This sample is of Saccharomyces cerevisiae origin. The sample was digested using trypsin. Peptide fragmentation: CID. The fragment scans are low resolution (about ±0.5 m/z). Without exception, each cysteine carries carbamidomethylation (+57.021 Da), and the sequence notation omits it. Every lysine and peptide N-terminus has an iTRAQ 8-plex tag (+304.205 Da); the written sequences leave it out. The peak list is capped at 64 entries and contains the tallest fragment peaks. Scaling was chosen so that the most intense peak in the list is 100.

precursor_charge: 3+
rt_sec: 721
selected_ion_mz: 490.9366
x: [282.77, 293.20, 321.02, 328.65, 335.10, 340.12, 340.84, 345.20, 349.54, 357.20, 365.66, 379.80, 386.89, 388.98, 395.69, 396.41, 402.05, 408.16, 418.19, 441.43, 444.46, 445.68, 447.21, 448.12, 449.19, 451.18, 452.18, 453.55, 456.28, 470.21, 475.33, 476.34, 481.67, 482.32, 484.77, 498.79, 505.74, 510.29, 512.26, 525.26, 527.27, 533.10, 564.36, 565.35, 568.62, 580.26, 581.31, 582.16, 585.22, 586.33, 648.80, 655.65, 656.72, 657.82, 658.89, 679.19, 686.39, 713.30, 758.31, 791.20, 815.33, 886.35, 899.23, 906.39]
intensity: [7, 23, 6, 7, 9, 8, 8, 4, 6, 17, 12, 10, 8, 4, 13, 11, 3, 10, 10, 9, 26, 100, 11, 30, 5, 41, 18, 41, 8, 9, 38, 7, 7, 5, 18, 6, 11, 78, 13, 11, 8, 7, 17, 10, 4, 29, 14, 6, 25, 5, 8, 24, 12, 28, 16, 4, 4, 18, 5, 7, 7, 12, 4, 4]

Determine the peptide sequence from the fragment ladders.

The precursor ion (m/z 490.9366, charge 3+) has a neutral mass of 1469.788 Da.

Reading the y ions from the C-terminus, with water plus a proton (19.018) as the start:
y2 335.10: +316.08 = perhaps C(+57.02) + R (order unknown)
y3 448.12: +113.02 = L/I
y4 585.22: +137.10 = H
y 713.30: +128.08 = perhaps Q, or A + G (order unknown)
y 899.23: +185.93 = W
MH+ minus the last y ion: 571.57 = residues not identified by this step

With a proton (1.007) as the starting point, the b ladder from the N-terminus reads:
b1 418.19: +417.18 = L/I with the terminal +304.21
b2 475.33: +57.14 = G
b4 758.31: +282.98 = perhaps P + W (order unknown)
b5 815.33: +57.02 = G
b6 886.35: +71.02 = A

From b 475.33, y 899.23 and the neutral mass: 97.24 = P

Together the steps give LGPWGAHL[gap 316.08], with each open stretch written as its mass. L = Leu or Ile.

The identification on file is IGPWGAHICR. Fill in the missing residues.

316.08 Da is C[+57.0215]R, whose residues add up to 316.132.
Total: 1469.787 Da calculated, 1469.788 Da from the precursor.

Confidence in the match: secure
What each peak is: 293.20 y4^2 | 328.65 y5^2 | 335.10 y2 | 357.20 y6^2 | 408.16 b5^2 | 418.19 b1 | 447.21 a2 | 448.12 y3 | 449.19 y3 isotope | 475.33 b2 | 476.34 b2 isotope | 498.79 y8^2 | 512.26 b7^2 | 527.27 y9^2 | 585.22 y4 | 586.33 y4 isotope | 648.80 b9^2 | 713.30 y6 | 758.31 b4 | 815.33 b5 | 886.35 b6 | 899.23 y7